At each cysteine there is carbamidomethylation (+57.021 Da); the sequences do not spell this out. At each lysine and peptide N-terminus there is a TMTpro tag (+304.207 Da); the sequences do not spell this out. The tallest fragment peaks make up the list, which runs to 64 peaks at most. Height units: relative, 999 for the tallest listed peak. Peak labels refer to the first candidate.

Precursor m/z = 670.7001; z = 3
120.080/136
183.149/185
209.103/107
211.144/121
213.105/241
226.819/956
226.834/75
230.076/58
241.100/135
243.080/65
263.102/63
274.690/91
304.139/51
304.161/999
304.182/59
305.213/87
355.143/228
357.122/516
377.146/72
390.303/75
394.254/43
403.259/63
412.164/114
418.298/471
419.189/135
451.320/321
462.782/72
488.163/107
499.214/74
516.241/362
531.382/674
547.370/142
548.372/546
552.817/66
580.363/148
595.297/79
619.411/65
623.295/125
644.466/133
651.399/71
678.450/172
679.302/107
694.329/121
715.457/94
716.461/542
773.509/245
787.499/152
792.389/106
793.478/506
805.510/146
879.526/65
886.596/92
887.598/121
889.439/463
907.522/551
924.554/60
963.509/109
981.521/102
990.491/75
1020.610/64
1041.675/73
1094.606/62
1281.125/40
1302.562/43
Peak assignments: 304.16 (y(2) +ER); 419.19 (y(3) +N[Deamidated]); 516.24 (y(4) +P); 679.30 (y(5) +Y); 792.39 (y(6) +L); 889.44 (y(7) +P); 990.49 (y(8) +T); 418.30 (b(1) +I); 531.38 (b(2) +L); 678.45 (b(3) +F); 793.48 (b(4) +D); 907.52 (b(5) +N); 1020.61 (b(6) +L); 499.21 (y(4)-17); 390.30 (a(1)); 879.53 (a(5)); 183.15 (internal PL-28); 211.14 (internal PL); 230.08 (internal DN); 263.10 (internal FD); 377.15 (internal FDN); 120.08 (F immonium); 305.21 (tag ion)
Putative IDs:
1) ILFDNLTPLYPN[Deamidated]ER	99%
Modified residues: deamidation on N12 | Elemental formula: C87[13C]7H145N19[15N]2O27 | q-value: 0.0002 | Protein's organism: Bdellovibrio bacteriovorus | Neutral mass: 2009.078 Da

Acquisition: Digestion enzyme: trypsin. Spectrometer: Orbitrap Fusion Lumos.